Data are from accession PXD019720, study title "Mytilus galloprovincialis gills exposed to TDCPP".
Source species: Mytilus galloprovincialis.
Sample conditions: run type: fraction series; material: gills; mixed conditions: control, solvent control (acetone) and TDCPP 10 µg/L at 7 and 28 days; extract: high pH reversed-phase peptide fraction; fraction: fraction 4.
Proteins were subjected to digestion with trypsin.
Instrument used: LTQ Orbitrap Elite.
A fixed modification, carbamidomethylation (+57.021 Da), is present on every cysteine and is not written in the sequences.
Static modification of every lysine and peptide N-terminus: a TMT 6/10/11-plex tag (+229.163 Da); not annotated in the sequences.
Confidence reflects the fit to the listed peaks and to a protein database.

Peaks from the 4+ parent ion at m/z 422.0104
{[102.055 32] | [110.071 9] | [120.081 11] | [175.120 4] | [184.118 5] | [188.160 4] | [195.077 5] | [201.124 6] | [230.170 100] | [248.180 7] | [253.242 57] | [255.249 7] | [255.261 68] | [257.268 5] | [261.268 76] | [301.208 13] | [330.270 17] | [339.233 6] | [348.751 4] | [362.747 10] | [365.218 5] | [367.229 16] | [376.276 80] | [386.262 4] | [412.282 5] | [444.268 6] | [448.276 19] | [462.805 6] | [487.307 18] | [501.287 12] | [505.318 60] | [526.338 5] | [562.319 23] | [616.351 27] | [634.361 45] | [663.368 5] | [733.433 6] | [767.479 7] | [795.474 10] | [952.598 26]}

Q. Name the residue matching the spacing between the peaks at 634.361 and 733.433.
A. Observed difference: 99.072. Matching residue: valine (V). Residue mass: 99.068.

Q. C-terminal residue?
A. K, that is, lysine.

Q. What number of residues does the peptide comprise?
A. Residues: 8.

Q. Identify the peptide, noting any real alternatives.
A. HKVEVEEK (very strong, 99%)

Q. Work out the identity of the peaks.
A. 376.276 y1; 505.318 y2; 634.361 y3; 733.433 y4; 367.229 b1; 184.118 b1++; 362.747 b2++; 412.282 b3++; 952.598 b4; 526.338 b5++; 487.307 y2-H2O; 616.351 y3-H2O; 339.233 a1; 102.055 imm E; 110.071 imm H; 230.170 tag ion

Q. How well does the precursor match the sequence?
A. The calculated m/z is 422.0105, so the error is -0.2 ppm.

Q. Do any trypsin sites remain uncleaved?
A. The number of missed sites is 1: after K2.

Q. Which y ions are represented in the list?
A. y1, y2, y3 and y4.

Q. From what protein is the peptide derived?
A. Guanylate kinase-like domain-containing protein (MGAL_10B047624, A0A8B6F3U8), residues 351 to 358.